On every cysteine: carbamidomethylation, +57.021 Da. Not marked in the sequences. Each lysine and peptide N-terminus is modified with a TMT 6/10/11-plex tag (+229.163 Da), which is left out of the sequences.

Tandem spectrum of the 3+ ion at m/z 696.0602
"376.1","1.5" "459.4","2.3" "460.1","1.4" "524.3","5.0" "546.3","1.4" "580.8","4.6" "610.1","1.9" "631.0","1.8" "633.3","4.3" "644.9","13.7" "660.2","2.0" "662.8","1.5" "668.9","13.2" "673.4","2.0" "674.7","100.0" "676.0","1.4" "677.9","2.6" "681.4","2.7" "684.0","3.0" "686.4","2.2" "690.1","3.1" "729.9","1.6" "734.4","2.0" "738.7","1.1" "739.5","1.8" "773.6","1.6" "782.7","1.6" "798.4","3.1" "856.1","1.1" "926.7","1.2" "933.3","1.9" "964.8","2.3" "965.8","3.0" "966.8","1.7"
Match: TKTEELQTSSM(ox)K, confident
Chemical formula: C80[13C]12H159N18[15N]3O30S; Theoretical neutral mass: 2085.1596 Da; Mass error: -0.4 ppm; Matched intensity: 16%; Bonds covered: 3 of 11; From protein: Import motor subunit, mitochondrial (SSC1, P0CS90); Protein positions: 615-626; Protein's organism: Saccharomyces cerevisiae; Neutral mass: 2085.159 Da
Ions assigned:
| m/z | ion |
|---|---|
| 798.4 | y5+ |
| 524.3 | b5++ |
| 580.8 | b6++ |
| 644.9 | b7++ |
| 686.4 | b8-H2O++ |
| 690.1 | prec-H2O+++ |

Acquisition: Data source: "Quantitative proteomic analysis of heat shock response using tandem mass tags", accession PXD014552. organism=Saccharomyces cerevisiae. Yeast proteome changes during the heat shock response were quantified with TMT 2-plex labelling to assess the precision of peptide-level quantitation using multinotch MS3. Each labelled mix combines two conditions, was fractionated by basic-pH reversed-phase chromatography, and was analysed as a series of fractions; three such experiments were run. Conditions of this sample: run type: fraction series; method: TMT 2-plex, multinotch SPS-MS3, Orbitrap Fusion; fraction: fraction 19. Fragment m/z values are accurate only to about 0.5.